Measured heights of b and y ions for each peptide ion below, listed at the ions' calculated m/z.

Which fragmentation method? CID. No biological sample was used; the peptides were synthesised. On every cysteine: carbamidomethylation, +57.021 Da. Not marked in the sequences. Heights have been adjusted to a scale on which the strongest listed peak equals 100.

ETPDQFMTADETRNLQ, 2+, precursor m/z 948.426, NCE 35
328.150	1	b3
374.203	1	y3
443.177	1	b4
473.733	1	y8^2
524.257	1	y9^2
530.305	6	y4
571.236	1	b5
631.352	10	y5
663.311	1	y11^2
718.304	3	b6
727.341	2	y12^2
760.395	23	y6
761.828	3	b13^2
818.849	3	b14^2
833.380	100	y14^2
849.345	5	b7
875.391	50	b15^2
875.422	50	y7
883.904	2	y15^2
950.392	1	b8
1021.430	4	b9
1047.506	24	y9
1136.456	3	b10
1178.547	13	y10
1265.499	3	b11
1325.615	9	y11
1366.547	2	b12
1453.674	3	y12
1522.648	3	b13
1568.701	1	y13
1636.691	2	b14
1665.754	1	y14
1749.775	3	b15

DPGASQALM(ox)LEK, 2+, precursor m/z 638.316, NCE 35
213.087	7	b2
270.108	18	b3
276.155	6	y2
341.146	38	b4
360.702	1	y6^2
389.239	19	y3
428.178	14	b5
468.247	2	y8^2
503.766	1	y9^2
532.276	3	y10^2
536.275	27	y4
556.236	17	b6
580.803	37	y11^2
627.273	18	b7
649.359	22	y5
720.396	35	y6
740.357	22	b8
848.455	28	y7
887.393	17	b9
935.487	100	y8
1000.477	9	b10
1006.524	11	y9
1063.545	15	y10
1129.519	29	b11

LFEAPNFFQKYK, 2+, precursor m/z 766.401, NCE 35
261.160	13	b2
310.176	7	y2
390.202	12	b3
438.271	4	y3
461.239	8	b4
536.285	20	y8^2
558.292	1	b5
566.330	5	y4
571.803	35	y9^2
611.816	1	b10^2
636.325	24	y10^2
672.335	3	b6
693.348	2	b11^2
709.859	28	y11^2
713.398	14	y5
819.404	3	b7
860.466	6	y6
966.472	2	b8
974.509	4	y7
1071.562	100	y8
1094.531	7	b9
1142.599	31	y9
1222.625	6	b10
1271.642	19	y10
1385.689	8	b11
1418.710	1	y11

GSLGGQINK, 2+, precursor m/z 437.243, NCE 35
145.061	3	b2
147.113	9	y1
258.145	7	b3
261.156	20	y2
280.164	1	y5^2
308.674	1	y6^2
315.166	16	b4
365.216	100	y7^2
372.188	3	b5
374.240	9	y3
408.732	5	y8^2
500.246	8	b6
502.298	4	y4
559.320	33	y5
613.330	13	b7
616.341	100	y6
727.373	17	b8
729.425	16	y7

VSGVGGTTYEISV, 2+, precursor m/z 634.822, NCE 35
187.108	1	b2
205.118	19	y2
244.129	1	b3
318.202	6	y3
343.198	4	b4
400.219	11	b5
447.245	12	y4
457.241	3	b6
558.288	7	b7
610.308	11	y5
659.336	7	b8
711.356	10	y6
812.404	3	y7
822.399	19	b9
869.425	7	y8
926.447	13	y9
951.442	23	b10
1025.515	1	y10
1064.526	100	b11
1082.536	1	y11
1151.558	19	b12
1169.568	1	y12

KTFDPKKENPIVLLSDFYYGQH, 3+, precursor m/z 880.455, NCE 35
284.135	1	y2
295.153	1	b5^2
334.145	1	y5^2
341.157	4	y3
359.200	1	b6^2
377.218	1	b3
423.248	1	b7^2
465.193	1	y7^2
492.245	25	b4
504.220	9	y4
508.709	1	y8^2
544.790	2	b9^2
565.251	1	y9^2
589.298	1	b5
593.317	2	b10^2
621.793	1	y10^2
649.859	29	b11^2
667.283	11	y5
671.327	1	y11^2
699.393	47	b12^2
717.393	2	b6
727.869	1	y12^2
755.935	53	b13^2
776.396	2	y13^2
812.477	100	b14^2
814.352	22	y6
833.417	1	y14^2
845.488	2	b7
855.993	32	b15^2
913.507	25	b16^2
929.379	22	y7
961.986	2	y16^2
974.531	2	b8
987.041	21	b17^2
1016.411	57	y8
1068.572	25	b18^2
1074.560	40	y18^2
1088.573	5	b9
1129.495	28	y9
1150.104	24	b19^2
1178.615	5	b20^2
1185.626	1	b10
1205.608	3	y20^2
1242.579	43	y10
1242.644	43	b21^2
1256.131	4	y21^2
1298.710	1	b11
1341.647	16	y11
1397.779	1	b12
1454.731	1	y12
1510.863	1	b13
1551.784	1	y13
1623.947	1	b14
1665.827	1	y14
1794.870	1	y15
1826.006	1	b16
1922.965	1	y16

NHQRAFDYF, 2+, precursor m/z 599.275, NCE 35
166.086	1	y1
252.109	8	b2
304.157	1	b5^2
329.150	13	y2
377.691	5	b6^2
380.168	3	b3
435.204	38	b7^2
444.177	2	y3
473.725	2	y7^2
516.736	100	b8^2
536.269	5	b4
542.254	13	y8^2
607.306	2	b5
662.282	1	y5
754.374	10	b6
818.383	7	y6
869.401	17	b7
946.442	14	y7
1032.465	14	b8
1083.501	1	y8

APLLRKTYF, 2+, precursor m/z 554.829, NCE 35
166.086	3	y1
169.097	3	b2
276.187	1	b5^2
282.181	6	b3
329.150	16	y2
340.234	1	b6^2
390.758	8	b7^2
395.265	3	b4
414.242	3	y6^2
430.197	1	y3
470.784	18	y7^2
472.290	40	b8^2
519.311	100	y8^2
551.366	1	b5
558.292	1	y4
679.461	30	b6
714.393	12	y5
780.509	17	b7
827.477	21	y6
940.561	18	y7
943.572	4	b8
1037.614	2	y8

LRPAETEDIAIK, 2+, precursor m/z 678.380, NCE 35
260.197	11	y2
270.192	13	b2
331.234	9	y3
334.690	1	b6^2
367.245	1	b3
395.221	1	y7^2
399.211	2	b7^2
438.282	1	b4
444.318	48	y4
456.725	9	b8^2
495.261	1	y9^2
513.267	28	b9^2
543.787	10	y10^2
548.785	35	b10^2
559.345	9	y5
567.325	10	b5
605.327	6	b11^2
621.838	2	y11^2
668.373	5	b6
688.388	1	y6
789.435	7	y7
797.415	10	b7
912.442	100	b8
918.478	3	y8
989.515	1	y9
1025.526	20	b9
1086.568	40	y10
1096.563	64	b10
1209.647	46	b11
1242.669	1	y11